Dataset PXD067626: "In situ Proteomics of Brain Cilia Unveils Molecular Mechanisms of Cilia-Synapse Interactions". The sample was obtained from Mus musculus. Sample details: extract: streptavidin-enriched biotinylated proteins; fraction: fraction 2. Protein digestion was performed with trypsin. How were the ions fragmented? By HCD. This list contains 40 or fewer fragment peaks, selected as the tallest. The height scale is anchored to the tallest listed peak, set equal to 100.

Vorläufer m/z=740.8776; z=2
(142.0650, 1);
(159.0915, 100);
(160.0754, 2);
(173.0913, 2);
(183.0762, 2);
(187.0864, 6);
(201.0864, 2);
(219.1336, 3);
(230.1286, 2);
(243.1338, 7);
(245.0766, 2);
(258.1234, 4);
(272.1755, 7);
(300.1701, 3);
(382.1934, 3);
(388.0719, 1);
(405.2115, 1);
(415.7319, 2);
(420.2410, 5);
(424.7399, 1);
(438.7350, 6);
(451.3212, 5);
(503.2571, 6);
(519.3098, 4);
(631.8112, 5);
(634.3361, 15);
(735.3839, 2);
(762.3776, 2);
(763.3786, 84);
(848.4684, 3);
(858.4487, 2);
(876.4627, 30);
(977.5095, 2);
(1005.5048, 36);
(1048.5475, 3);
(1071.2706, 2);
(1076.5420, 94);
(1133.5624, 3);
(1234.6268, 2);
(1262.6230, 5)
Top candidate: [TMTpro]-DVDEIEAWIS 99%
Modified residues: a TMTpro tag on the N-terminus | Molecular formula: C60[13C]7H102N12[15N]2O23 | Calculated mass: 1479.7418 Da | Explained intensity: 90% | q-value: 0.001 | Protein: Spectrin alpha chain, non-erythrocytic 1 (Sptan1, P16546) | Protein positions: 1559-1568 | Species: Mus musculus | Order not fixed by the main ion series: I9-S10
Fragment assignments: 159.0915 is immonium W; 1076.5420 is b7; 763.3786 is b4; 1005.5048 is b6; 876.4627 is b5; 634.3361 is b3; 272.1755 is int(WI-CO); 243.1338 is int(EI); 420.2410 is b1; 1262.6230 is b8; 258.1234 is int(AW); 519.3098 is b2; 300.1701 is int(WI); 219.1336 is y2; 848.4684 is a5; 1048.5475 is a7; 245.0766 is int(DE); 230.1286 is int(AW-CO); 858.4487 is b5-H2O; 201.0864 is int(EA); 735.3839 is a4; 1234.6268 is a8; 183.0762 is int(EA-H2O); 173.0913 is int(EA-CO); 977.5095 is a6; 405.2115 is y3